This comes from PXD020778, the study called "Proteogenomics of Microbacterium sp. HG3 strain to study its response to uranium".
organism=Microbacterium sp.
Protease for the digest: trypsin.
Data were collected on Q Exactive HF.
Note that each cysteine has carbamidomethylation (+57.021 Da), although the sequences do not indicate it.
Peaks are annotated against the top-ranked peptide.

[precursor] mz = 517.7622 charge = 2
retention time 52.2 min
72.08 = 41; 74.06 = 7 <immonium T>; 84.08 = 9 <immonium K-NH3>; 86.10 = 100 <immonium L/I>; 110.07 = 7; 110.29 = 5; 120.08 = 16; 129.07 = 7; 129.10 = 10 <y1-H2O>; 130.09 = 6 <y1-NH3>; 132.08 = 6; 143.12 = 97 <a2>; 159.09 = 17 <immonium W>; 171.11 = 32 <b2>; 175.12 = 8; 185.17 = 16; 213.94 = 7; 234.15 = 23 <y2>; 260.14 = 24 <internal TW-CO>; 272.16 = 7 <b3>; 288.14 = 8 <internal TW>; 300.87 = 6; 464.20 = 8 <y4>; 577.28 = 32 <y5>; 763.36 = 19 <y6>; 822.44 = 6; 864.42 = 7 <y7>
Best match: GITWIDDSK (0.99)
Modified residues: none; Calculated monoisotopic mass: 1033.5080 Da; Precursor error: +1.8 ppm; Share of listed intensity explained: 77%; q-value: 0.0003; Source protein: UDP-N-acetylmuramoylalanine--D-glutamate ligase (murD, A0AAJ5VDN7); Observed mass: 1033.510 Da